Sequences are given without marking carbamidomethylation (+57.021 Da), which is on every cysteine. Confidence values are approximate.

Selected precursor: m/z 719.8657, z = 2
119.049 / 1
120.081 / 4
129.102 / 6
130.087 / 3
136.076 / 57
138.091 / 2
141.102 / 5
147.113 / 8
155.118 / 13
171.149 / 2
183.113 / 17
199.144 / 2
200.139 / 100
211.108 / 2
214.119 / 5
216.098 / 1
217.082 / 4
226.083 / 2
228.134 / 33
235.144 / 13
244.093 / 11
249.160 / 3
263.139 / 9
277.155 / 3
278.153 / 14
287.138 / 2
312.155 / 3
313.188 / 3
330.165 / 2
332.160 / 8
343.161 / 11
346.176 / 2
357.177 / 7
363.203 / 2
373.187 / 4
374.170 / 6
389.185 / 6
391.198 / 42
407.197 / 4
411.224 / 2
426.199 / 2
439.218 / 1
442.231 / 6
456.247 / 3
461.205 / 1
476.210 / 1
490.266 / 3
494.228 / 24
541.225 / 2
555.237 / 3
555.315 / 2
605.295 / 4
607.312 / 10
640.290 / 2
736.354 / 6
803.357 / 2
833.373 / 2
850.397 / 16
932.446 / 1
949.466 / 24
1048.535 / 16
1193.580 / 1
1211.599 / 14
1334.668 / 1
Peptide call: NLYVVNEISEMK
Reliability: very strong, 99%
Modifications: none
Calculated monoisotopic mass: 1437.7174 Da
Matched intensity: 87%
Backbone bonds with an ion: 10 of 11
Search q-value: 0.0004
Neutral mass: 1437.717 Da
Interpreted peaks: y1-H2O = 129.102, y1-NH3 = 130.087, imm Y = 136.076, y1 = 147.113, int. VV-CO = 171.149, int. VV = 199.144, a2 = 200.139, b2-NH3 = 211.108, int. VN = 214.119, int. NE-CO = 216.098, int. SE = 217.082, int. NE-H2O = 226.083, b2 = 228.134, int. YV-CO = 235.144, int. NE = 244.093, int. LY-CO = 249.160, int. YV = 263.139, int. LY = 277.155, y2 = 278.153, int. EIS-H2O = 312.155, int. VVN = 313.188, int. EIS = 330.165, int. VNE = 343.161, int. NEI = 357.177, a3 = 363.203, b3-H2O = 373.187, b3-NH3 = 374.170, y3-H2O = 389.185, b3 = 391.198, y3 = 407.197, int. VVNE = 442.231, int. VNEI = 456.247, int. ISEM = 461.205, b4 = 490.266, y4 = 494.228, y5 = 607.312, y6 = 736.354, y7-NH3 = 833.373, y7 = 850.397, y8-NH3 = 932.446, y8 = 949.466, y9 = 1048.535, y10-H2O = 1193.580, y10 = 1211.599

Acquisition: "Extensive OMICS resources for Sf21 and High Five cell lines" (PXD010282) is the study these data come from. Organisms in this study: Spodoptera frugiperda and Trichoplusia ni. Sample details: strain: Sf21; material: cells; extract: tryptic peptides, high pH reversed-phase prefractionated; method: MaxQuant Andromeda peak list, HCD FTMS. Enzymatic digestion was performed using trypsin. The peak lists were processed by MaxQuant, which moves fragments of known charge to their 1+ m/z.